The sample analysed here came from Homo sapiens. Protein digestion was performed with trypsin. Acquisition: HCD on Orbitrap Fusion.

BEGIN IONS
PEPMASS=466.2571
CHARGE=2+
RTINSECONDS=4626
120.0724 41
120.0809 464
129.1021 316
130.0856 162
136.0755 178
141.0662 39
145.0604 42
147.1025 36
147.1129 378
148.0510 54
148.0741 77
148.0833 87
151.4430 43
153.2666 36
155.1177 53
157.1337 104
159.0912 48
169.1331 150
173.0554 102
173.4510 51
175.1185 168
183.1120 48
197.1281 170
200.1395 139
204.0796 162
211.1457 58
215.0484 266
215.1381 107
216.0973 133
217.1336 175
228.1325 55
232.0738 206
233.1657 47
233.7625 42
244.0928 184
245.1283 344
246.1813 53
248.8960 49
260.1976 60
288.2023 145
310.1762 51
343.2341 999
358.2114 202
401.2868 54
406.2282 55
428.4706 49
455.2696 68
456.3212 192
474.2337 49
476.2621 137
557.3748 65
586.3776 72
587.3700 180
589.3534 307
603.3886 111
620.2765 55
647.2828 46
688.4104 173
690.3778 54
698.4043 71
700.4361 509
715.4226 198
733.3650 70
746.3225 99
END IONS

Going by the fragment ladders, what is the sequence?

Precursor neutral mass is 930.500 Da (m/z 466.2571, charge state 2+).

y ions read from the C-terminal end; the starting point is water plus a proton (19.018):
y1 147.1129: +128.0951 = K
y2 246.1813: +99.0684 = V
y3 343.2341: +97.0528 = P
y4 456.3212: +113.0871 = L/I
y5 603.3886: +147.0674 = F
y6 700.4361: +97.0475 = P
Subtract the last y ion from the whole peptide (MH+): 231.07 = maybe A + C(+57.02); order not shown

Partial sequence: <gap 231.07>PFLPVK. Leu and Ile weigh the same, so both are written L.

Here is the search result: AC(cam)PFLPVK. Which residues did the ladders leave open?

AC(cam) accounts for the 231.07 gap (calc. 231.068).
Whole peptide: calculated 930.500 Da, measured 930.500.

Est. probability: 0.99
Annotation: 147.1129 y1 | 246.1813 y2 | 343.2341 y3 | 456.3212 y4 | 603.3886 y5 | 700.4361 y6 | 232.0738 b2 | 129.1021 y1-H2O | 130.0856 y1-NH3 | 204.0796 a2 | 358.2114 internal-PFL | 120.0809 immonium F